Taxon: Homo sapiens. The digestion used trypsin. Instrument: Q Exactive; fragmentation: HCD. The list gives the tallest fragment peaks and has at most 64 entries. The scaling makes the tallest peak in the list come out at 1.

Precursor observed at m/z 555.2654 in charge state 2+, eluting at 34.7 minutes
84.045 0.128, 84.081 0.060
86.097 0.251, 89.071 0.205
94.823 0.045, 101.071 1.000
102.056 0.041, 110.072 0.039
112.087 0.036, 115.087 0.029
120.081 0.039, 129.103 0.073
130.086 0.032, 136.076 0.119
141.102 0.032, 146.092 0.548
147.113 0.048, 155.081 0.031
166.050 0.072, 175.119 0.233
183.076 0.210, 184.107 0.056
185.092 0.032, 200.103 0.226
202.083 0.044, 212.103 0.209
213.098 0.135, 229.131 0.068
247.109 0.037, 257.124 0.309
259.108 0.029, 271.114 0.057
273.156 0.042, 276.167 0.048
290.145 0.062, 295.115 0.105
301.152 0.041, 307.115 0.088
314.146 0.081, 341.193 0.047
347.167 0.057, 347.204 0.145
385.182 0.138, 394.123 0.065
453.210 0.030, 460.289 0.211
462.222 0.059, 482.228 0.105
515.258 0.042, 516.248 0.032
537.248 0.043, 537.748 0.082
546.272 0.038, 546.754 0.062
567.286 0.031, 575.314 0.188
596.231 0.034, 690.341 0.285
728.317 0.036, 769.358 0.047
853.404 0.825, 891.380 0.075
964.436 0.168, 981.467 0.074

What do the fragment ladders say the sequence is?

Precursor neutral mass is 1108.516 Da (m/z 555.2654, charge state 2+).

y-ion ladder, read starting at the C-terminus, from H2O plus a proton (19.018):
y1 175.119: +156.101 = R
y2 276.167: +101.048 = T
y3 347.204: +71.037 = A
y4 460.289: +113.085 = L/I
y5 575.314: +115.025 = D
y6 690.341: +115.027 = D
y7 853.404: +163.063 = Y
y8 981.467: +128.063 = Q
Interval from the last y ion to the full peptide (MH+): 128.06 = A with the terminal +57.02

It matches [+57.0215]-AQYDDIATR, which is 1108.515 Da by calculation. Caveat: nothing in these steps tells L from I.

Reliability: 90%
Fragment assignments: 84.045 [Q-NH3 immonium], 86.097 [L/I immonium], 101.071 [a1], 112.087 [R-NH3 immonium], 136.076 [Y immonium], 175.119 [y1], 229.131 [a2], 257.124 [b2], 276.167 [y2], 347.204 [y3], 394.123 [int(YDD)], 460.289 [y4], 482.228 [y8-H2O²⁺], 546.754 [p-NH3²⁺], 575.314 [y5], 690.341 [y6], 853.404 [y7], 964.436 [y8-NH3], 981.467 [y8]